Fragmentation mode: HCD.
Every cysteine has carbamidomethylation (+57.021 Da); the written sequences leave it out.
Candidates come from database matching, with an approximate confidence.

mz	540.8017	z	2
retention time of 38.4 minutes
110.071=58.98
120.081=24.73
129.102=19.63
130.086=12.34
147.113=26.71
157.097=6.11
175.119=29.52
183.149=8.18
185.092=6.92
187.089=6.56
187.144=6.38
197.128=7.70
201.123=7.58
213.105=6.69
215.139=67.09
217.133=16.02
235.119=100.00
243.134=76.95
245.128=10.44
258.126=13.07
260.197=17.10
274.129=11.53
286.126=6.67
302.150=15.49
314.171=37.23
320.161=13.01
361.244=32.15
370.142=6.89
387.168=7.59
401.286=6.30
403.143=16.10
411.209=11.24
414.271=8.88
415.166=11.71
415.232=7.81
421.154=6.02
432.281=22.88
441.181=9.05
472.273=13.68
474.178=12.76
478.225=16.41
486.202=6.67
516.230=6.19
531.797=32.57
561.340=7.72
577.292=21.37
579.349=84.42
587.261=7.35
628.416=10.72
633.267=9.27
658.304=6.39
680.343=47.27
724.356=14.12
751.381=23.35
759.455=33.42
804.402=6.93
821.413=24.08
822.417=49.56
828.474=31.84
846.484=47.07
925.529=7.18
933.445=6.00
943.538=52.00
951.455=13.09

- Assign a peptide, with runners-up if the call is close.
  HPSMNLLLR
Assignment confidence: high

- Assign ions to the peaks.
  y1+ (175.119); y3+ (401.286); y5+ (628.416); y6+ (759.455); y7+ (846.484); y8+ (943.538); y8++ (472.273); b2+ (235.119); y7-H2O+ (828.474); y7-NH3++ (415.232); y8-H2O+ (925.529); parent-H2O++ (531.797); Imm-H (110.071)

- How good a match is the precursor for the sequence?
  The error is -2.0 ppm, given a calculated m/z of 540.8028.